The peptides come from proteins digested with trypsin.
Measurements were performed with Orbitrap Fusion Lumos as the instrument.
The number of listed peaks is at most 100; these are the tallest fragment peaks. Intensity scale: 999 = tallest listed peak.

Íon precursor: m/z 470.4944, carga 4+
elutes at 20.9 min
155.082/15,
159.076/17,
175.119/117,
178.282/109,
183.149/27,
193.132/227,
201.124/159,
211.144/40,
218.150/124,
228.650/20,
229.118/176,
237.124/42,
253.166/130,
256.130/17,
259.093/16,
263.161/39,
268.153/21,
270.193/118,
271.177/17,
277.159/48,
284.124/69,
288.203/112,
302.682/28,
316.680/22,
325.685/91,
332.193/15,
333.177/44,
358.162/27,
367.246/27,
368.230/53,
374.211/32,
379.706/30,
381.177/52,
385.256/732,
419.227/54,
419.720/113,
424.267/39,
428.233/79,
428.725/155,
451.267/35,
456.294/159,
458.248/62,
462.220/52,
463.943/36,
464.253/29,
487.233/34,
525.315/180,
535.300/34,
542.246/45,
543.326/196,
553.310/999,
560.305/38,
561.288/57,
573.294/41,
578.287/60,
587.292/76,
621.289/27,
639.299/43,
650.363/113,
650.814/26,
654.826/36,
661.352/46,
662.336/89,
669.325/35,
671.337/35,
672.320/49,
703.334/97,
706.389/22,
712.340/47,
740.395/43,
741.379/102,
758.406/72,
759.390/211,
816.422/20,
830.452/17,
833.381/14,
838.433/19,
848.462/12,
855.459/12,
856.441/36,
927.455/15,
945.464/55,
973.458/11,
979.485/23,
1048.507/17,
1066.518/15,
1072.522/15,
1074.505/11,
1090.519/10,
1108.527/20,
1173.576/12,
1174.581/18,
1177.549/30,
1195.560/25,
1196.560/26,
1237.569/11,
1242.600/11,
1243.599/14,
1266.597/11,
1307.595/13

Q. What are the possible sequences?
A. VEESKERDVTYSAPLR - 0.99

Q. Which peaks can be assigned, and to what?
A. 175.12 = y1, 193.13 = y3++, 201.12 = a2, 228.65 = y4++, 229.12 = b2, 256.13 = internal SAP, 263.16 = y5-H2O++, 270.19 = y2-H2O, 271.18 = y2-NH3, 288.20 = y2, 358.16 = b3, 367.25 = y3-H2O, 368.23 = y3-NH3, 385.26 = y3, 456.29 = y4, 487.23 = b8++, 525.32 = y5-H2O, 543.33 = y5, 573.29 = b5, 578.29 = b10-H2O++, 587.29 = b10++, 703.33 = b12-H2O++, 706.39 = y6, 712.34 = b12++, 945.46 = a8, 973.46 = b8, 1072.52 = b9, 1173.58 = b10

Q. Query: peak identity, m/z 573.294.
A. That peak, m/z 573.294, is b5: the first 5 residues (VEESK), charge 1+.